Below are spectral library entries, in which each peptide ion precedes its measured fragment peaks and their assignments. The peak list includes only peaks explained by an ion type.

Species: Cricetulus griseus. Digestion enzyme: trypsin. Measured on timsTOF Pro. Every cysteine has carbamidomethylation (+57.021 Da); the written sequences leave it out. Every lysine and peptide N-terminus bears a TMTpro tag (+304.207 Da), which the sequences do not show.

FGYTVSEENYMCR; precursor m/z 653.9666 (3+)
136.076:100[imm(Y)] 158.094:13[y1-NH3] 305.215:4[cleaved tag] 424.288:3[a1]
509.305:22[b2] 629.260:5[y4] 644.372:8[a3] 672.366:16[b3]
743.298:10[y5] 755.402:11[b4-H2O] 773.419:22[b4] 872.339:9[y6]
1088.411:10[y8]
Match confidence: confident

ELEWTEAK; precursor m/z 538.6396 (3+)
159.093:100[imm(W)] 434.259:26[b1] 451.323:15[y1] 519.345:3[a2]
522.356:12[y2] 547.340:33[b2] 633.380:4[y3-H2O] 648.387:6[a3]
651.404:7[y3] 676.380:36[b3] 752.444:3[y4] 945.506:2[b5-H2O]
Match confidence: confident

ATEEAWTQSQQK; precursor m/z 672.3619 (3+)
159.092:94[imm(W)] 376.252:13[b1] 451.318:23[y1] 477.304:12[b2]
562.345:21[y2-NH3] 579.378:23[y2] 606.340:22[b3] 689.427:5[y3-H2O]
735.381:100[b4] 777.433:8[y4-NH3] 778.426:10[a5] 794.470:7[y4]
806.422:92[b5] 922.527:11[y5] 964.505:9[a6] 992.494:9[b6]
1075.535:5[b7-H2O] 1093.557:5[b7]
Match confidence: confident